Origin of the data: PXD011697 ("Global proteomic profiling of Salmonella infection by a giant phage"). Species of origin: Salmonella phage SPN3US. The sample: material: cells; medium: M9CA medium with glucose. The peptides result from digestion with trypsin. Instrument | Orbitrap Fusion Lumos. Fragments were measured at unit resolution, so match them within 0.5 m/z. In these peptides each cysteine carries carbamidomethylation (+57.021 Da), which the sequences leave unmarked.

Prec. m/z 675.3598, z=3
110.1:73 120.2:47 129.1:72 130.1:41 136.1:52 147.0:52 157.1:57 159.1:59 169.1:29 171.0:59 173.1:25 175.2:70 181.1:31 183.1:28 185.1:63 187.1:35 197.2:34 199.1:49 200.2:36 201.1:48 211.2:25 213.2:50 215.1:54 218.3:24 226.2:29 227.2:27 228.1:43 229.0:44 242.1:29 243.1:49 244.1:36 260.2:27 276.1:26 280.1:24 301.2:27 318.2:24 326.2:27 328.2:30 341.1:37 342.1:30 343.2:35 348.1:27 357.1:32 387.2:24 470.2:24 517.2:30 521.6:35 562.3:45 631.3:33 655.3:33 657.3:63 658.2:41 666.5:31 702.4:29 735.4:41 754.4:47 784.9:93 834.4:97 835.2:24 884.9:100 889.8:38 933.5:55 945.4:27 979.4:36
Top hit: KDQLLGVIDPDQAENQIK
P(correct): 0.90
Alternatives: none in contention
Mods: none
Formula: C87H146N24O31
Monoisotopic mass: 2023.0586 Da
Precursor error: -0.5 ppm
Matched intensity: 17%
Backbone bonds with an ion: 8 of 17
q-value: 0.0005
Observed mass: 2023.058 Da
Order taken from the database: K1-G6, I8-D9, D11-Q12, E14-Q16
Annotation: 147.0 y1, 260.2 y2, 631.3 y5, 702.4 y6, 945.4 y8, 521.6 y9^2+, 655.3 b6, 328.2 b6^2+, 754.4 b7, 129.1 y1-18, 242.1 y2-18, 226.2 b2-18